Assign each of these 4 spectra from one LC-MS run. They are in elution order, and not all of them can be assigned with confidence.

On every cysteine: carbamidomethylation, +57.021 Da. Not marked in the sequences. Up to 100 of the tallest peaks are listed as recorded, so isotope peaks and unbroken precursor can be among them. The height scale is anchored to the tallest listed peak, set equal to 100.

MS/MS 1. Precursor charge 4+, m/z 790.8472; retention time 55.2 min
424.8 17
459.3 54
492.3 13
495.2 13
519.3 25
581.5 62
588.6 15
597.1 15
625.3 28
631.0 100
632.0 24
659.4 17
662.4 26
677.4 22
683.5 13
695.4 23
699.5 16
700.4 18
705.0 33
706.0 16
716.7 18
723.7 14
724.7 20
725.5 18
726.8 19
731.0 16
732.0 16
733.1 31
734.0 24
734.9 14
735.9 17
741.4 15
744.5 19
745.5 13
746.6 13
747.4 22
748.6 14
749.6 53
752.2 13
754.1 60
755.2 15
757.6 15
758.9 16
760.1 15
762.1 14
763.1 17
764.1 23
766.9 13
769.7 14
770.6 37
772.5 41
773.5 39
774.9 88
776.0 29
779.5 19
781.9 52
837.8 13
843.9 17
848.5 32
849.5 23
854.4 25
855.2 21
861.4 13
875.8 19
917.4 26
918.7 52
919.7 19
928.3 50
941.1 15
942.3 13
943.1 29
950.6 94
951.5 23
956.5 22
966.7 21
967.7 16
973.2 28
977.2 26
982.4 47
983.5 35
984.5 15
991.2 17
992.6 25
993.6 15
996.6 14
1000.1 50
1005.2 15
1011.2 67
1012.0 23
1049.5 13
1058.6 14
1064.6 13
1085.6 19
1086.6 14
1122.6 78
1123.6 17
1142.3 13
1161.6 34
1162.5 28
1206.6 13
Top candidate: KDSAQRDDM[Oxidation]IFEDCGDVPSEPKERGDF as its M+1 isotope
Assignment confidence: very strong
Chemical formula: C130H199N37O51S2; Species: Homo sapiens
Marked peaks: y10 2+ = 581.5, y11 2+ = 631.0, y13 2+ = 716.7, y7 = 848.5, y15 2+ = 854.4, y16 2+ = 918.7, b16 2+ = 950.6, y17 2+ = 992.6, b17 2+ = 1000.1, y26 3+ = 1011.2, y9 = 1064.6, y19 2+ = 1122.6, y10 = 1161.6, y10 M+1 = 1162.5

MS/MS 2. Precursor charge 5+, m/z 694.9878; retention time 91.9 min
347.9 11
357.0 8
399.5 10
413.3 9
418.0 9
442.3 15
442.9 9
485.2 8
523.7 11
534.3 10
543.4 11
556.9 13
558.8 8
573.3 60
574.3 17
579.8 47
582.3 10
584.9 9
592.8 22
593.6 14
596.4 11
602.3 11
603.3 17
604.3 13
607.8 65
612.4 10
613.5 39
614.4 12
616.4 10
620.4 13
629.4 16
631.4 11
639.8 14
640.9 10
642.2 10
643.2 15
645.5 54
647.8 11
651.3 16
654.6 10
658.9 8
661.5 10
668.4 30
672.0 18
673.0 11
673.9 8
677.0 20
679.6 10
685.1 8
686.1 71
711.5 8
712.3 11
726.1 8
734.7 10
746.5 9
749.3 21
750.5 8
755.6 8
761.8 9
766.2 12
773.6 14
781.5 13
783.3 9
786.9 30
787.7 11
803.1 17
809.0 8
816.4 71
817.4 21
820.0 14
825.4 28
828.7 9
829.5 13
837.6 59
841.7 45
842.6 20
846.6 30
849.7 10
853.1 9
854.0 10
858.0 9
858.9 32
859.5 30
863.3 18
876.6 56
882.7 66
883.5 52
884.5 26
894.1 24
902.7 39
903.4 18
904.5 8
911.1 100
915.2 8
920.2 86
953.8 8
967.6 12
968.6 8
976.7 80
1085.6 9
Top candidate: AREGAKVIATDINESKLQELEKYPGIQTRVL as its M+1 isotope
Assignment confidence: very strong
Chemical formula: C152H257N43O49; Species: Homo sapiens
Marked peaks: b5 = 485.2, b6 or b12 2+ = 613.5, y5 = 616.4, b8 or y21 3+ = 825.4, y14 2+ = 837.6, y22 3+ = 858.9, y23 3+ = 882.7, y15 2+ = 894.1, y24 3+ = 920.2

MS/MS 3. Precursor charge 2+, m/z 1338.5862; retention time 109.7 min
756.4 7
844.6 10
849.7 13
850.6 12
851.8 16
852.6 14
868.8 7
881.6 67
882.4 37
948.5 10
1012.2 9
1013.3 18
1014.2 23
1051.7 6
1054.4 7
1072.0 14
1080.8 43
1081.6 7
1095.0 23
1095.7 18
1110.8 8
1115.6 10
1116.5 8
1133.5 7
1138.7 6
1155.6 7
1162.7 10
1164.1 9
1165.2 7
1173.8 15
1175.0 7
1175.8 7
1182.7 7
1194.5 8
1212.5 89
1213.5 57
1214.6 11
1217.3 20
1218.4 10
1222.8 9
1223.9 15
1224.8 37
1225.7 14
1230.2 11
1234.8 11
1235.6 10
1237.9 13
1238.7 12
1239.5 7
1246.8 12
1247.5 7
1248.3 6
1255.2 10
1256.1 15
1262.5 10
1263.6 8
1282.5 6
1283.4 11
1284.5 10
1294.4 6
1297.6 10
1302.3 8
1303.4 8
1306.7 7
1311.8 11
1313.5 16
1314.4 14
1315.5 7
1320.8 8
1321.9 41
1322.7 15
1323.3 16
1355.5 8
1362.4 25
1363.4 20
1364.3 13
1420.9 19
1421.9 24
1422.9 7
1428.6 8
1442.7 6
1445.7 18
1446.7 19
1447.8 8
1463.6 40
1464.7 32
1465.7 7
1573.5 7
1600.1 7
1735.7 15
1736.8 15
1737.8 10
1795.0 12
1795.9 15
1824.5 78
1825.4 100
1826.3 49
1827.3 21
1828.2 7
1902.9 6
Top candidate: ESNGQPENNYKTTPPMLDSDGSFF as its M+1 isotope
Assignment confidence: moderate
Next best: ESNGQPEN[Deamidated]NYKTTPPMLDSDGSFF, very weak; ESN[Deamidated]GQPENNYKTTPPMLDSDGSFF, very weak
Species: Homo sapiens
Marked peaks (top candidate): y7-H2O = 756.4, y19 2+ = 1080.8, y10 or b10-H2O = 1115.6, b10 = 1133.5, y11-H2O = 1194.5, y11 = 1212.5, y11 M+1 = 1213.5, y22 2+ = 1230.2, y12 = 1313.5, y12 M+1 = 1314.4, b13-H2O = 1445.7, b13-NH3 = 1446.7, b13-NH3 M+1 = 1447.8, b13 = 1463.6, b13 M+1 = 1464.7

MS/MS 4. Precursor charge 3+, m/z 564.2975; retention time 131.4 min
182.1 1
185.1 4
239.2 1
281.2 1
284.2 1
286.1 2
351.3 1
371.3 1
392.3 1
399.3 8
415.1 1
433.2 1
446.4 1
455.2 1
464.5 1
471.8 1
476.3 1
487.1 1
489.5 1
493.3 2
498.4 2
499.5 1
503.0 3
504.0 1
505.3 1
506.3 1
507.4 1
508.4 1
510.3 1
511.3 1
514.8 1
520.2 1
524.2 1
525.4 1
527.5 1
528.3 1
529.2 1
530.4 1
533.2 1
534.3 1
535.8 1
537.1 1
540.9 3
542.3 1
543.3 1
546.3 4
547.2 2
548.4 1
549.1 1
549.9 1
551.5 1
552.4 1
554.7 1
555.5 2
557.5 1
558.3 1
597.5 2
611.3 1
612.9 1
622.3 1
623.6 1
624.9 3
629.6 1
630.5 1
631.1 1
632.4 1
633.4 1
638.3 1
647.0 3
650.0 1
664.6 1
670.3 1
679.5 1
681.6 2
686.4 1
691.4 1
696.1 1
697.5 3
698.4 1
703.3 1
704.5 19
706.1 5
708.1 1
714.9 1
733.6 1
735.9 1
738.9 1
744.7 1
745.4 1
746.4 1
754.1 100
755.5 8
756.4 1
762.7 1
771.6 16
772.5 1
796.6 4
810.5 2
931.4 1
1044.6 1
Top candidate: ALVDVIEDKLKGEMM
Assignment confidence: weak
Next best: ALVDVLEDKLKGEMM, weak
Marked peaks (top candidate): b2 = 185.1, b4 = 399.3, y13 3+ = 503.0, y11 2+ = 647.0, y12 2+ = 704.5, b13 2+ = 706.1, y13 2+ = 754.1, b14 2+ = 771.6, y14 2+ = 810.5

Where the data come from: organism=Homo sapiens. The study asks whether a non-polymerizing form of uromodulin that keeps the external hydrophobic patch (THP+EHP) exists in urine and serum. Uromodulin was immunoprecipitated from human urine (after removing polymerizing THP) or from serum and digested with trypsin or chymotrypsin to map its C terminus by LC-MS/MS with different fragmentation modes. The sample: method: Orbitrap Fusion Lumos, chymotrypsin digest, CID. Digested with chymotrypsin. Precursors were fragmented using CID. Expect fragment mass errors of up to 0.5 m/z.